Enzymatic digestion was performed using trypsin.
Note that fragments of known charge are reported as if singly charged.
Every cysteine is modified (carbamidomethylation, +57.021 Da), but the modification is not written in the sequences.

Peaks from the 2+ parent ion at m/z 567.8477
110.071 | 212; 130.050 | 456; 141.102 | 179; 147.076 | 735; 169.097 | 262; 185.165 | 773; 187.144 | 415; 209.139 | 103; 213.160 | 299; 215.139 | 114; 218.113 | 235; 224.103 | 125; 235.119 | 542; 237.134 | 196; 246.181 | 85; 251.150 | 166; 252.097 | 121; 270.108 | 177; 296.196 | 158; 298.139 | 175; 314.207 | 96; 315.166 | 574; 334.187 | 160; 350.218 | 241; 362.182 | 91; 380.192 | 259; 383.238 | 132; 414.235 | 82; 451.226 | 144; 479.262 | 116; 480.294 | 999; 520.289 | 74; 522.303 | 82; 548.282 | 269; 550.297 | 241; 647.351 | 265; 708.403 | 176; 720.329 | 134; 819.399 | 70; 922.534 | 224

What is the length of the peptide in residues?
Residues: 10.

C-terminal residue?
K, that is, lysine.

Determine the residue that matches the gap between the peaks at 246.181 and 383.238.
The peaks are 137.057 apart, matching histidine (H) with residue mass 137.059.

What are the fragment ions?
y2+ +VK: 246.181
y3+ +H: 383.238
y4+ +P: 480.294
y6+ +ID: 708.403
y8+ +TI: 922.534
b2+ +LV: 213.160
b3+ +T: 314.207
b3-H2O+: 296.196
a2+: 185.165
internal-PHV: 334.187
imm(H): 110.071

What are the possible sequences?
#1 LVTIIDPHVK | very high, 99%